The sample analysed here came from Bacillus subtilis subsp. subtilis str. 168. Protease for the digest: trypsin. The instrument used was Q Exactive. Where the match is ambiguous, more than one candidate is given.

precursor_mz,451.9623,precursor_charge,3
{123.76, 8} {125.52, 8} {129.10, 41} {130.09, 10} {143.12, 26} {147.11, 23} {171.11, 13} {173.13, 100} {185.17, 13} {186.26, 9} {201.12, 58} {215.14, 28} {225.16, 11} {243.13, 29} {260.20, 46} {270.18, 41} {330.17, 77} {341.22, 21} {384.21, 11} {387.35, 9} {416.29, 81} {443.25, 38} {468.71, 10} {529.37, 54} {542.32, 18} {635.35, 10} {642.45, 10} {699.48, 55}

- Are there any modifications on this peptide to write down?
  No, there is none to report.

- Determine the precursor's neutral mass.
  The calculation (m/z − 1.00728) × 3 returns 1352.865 Da.

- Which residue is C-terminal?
  Lysine, symbol K.

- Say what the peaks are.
  y1 +K: 147.11
y2 +L: 260.20
y4 +GV: 416.29
y5 +L: 529.37
y6 +I: 642.45
y7 +G: 699.48
b2 +SL: 201.12
b3 +E: 330.17
b4 +L: 443.25
b5 +V: 542.32
y1-H2O: 129.10
y1-NH3: 130.09
a2: 173.13
IG-CO internal: 143.12
IG internal: 171.11
LE-CO internal: 215.14
LE internal: 243.13
VIG internal: 270.18
GILG internal: 341.22

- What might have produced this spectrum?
  1) SLELVIGILGVLK | secure, 99%

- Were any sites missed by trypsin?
  No.

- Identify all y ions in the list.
  y1, y2, y4, y5, y6 and y7.

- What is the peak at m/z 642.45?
  That peak, m/z 642.45, is y6: the last 6 residues (ILGVLK), charge 1+.

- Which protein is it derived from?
  Surfactin synthase subunit 3 (srfAC, Q08787), residues 524 to 536.